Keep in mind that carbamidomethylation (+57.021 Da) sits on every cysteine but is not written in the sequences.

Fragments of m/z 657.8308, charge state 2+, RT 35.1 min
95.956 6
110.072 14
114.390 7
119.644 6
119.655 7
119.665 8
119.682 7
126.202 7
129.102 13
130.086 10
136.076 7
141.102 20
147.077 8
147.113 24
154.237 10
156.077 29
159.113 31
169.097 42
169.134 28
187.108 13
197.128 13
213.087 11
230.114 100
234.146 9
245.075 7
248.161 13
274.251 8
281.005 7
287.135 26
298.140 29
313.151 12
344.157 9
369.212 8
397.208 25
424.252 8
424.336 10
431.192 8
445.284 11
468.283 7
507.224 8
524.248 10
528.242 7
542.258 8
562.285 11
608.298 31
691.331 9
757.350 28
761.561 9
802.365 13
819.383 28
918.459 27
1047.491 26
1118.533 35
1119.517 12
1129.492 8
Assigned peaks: y(10) = 1118.533 | y(11)²⁺ = 608.298 | int PAE = 298.140 | y(7) = 819.383 | a(2) = 169.134 | y(8) = 918.459 | y(9) = 1047.491 | b(4) = 397.208 | y(1) = 147.113 | b(2) = 197.128 | y(2) = 248.161 | y(1)-H2O = 129.102 | y(7)-NH3 = 802.365 | y(5) = 562.285 | y(1)-NH3 = 130.086 | y(9)²⁺ = 524.248 | y(6) = 691.331 | a(4) = 369.212
Leading candidate: VPAEVQEANETK, probability 99%
Elemental formula: C55H91N15O22
Error: +0.6 ppm
Share of listed intensity explained: 40%
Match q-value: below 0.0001

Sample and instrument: Organism(s): Drosophila melanogaster. Recorded for this sample: material: flight muscle. Digestion: trypsin. Instrument: Q Exactive HF (fragmentation by HCD).